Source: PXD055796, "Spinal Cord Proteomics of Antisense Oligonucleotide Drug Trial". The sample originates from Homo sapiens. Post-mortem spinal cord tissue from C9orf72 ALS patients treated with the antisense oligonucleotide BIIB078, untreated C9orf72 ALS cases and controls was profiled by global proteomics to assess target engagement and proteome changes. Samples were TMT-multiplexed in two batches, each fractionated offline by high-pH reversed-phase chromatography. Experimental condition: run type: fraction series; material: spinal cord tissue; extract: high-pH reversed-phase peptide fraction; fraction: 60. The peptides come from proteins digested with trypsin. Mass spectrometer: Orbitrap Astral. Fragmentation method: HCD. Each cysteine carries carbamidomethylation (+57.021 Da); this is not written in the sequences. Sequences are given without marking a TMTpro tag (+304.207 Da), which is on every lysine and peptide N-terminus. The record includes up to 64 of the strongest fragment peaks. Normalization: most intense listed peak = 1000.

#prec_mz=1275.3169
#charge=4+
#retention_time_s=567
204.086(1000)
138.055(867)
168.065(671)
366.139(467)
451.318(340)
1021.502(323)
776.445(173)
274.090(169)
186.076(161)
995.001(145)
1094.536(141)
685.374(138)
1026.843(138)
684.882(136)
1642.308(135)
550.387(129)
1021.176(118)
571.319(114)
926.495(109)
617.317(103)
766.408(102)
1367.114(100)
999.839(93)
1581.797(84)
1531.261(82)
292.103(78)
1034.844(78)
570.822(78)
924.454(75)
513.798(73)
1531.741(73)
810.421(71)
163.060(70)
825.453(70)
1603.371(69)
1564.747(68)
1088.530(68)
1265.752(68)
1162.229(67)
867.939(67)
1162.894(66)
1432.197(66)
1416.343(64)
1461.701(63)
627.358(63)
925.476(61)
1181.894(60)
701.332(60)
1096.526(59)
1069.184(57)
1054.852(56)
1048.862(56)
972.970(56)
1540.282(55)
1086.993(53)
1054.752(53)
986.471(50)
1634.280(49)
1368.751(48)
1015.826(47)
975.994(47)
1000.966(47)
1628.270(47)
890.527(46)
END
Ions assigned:
451.318 y1 +K
550.387 y2 +V
825.453 y4 +CD
926.495 y5 +T
776.445 b5
513.798 b7 2+ +IH
570.822 b8 2+ +N
627.358 b9 2+ +L
1368.751 b10 +D
684.882 b10 2+
766.408 b11 2+ +Y
924.454 b14 2+ +SDN
1086.993 y16-NH3 2+
138.055 HexNAc fragment
168.065 HexNAc-2H2O
186.076 HexNAc-H2O
204.086 HexNAc
366.139 HexHexNAc
1026.843 Y0 3+
1094.536 Y1 3+
1162.229 Y2 3+
Putative IDs:
  DGSIVIHNLDYSDNGTFTCDVK plus an N-glycan near 2020 Da; its composition is open, probable